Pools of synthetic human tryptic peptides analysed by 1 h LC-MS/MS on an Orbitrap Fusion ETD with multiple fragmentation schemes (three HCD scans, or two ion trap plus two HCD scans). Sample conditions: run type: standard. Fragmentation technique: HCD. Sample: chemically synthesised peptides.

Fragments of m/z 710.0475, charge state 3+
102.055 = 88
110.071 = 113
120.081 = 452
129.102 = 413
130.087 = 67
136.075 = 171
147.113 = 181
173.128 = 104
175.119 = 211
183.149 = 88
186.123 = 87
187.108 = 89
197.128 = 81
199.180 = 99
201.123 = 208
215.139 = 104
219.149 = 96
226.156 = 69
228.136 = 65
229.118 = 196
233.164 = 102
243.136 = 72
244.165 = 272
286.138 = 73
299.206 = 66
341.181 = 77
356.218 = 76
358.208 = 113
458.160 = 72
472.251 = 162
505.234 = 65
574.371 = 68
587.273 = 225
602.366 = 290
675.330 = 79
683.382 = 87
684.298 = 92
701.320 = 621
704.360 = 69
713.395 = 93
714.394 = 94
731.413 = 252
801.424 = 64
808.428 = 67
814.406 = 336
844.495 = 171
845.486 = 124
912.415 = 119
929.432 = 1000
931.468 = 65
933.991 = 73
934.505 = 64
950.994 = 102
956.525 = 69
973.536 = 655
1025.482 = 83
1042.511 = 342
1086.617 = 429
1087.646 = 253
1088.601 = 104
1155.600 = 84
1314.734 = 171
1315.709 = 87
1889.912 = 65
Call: GKLFGVEIEIIDINDNNPK (0.99)
Calculated monoisotopic mass: 2127.1212 Da
Error: -0.2 ppm
Backbone bonds with an ion: 15 of 18
Measured neutral mass: 2127.121 Da
Order not fixed by the main ion series: G1-K2, F4-V6
Ion assignments: 102.055 [imm. E], 120.081 [imm. F], 129.102 [y1-H2O], 130.087 [y1-NH3], 147.113 [y1], 186.123 [b2], 201.123 [internal VE-CO], 226.156 [y2-H2O], 228.136 [internal IN], 229.118 [internal VE], 244.165 [y2], 286.138 [internal GVE], 299.206 [b3], 341.181 [y3-NH3], 356.218 [internal IEI], 358.208 [y3], 458.160 [internal NDNN], 472.251 [y4], 574.371 [a6], 587.273 [y5], 602.366 [b6], 684.298 [y6-NH3], 701.320 [y6], 713.395 [b7-H2O], 731.413 [b7], 814.406 [y7], 844.495 [b8], 929.432 [y8], 933.991 [b17-H2O^2], 973.536 [b9], 1025.482 [y9-NH3], 1042.511 [y9], 1086.617 [b10], 1155.600 [y10], 1314.734 [b12]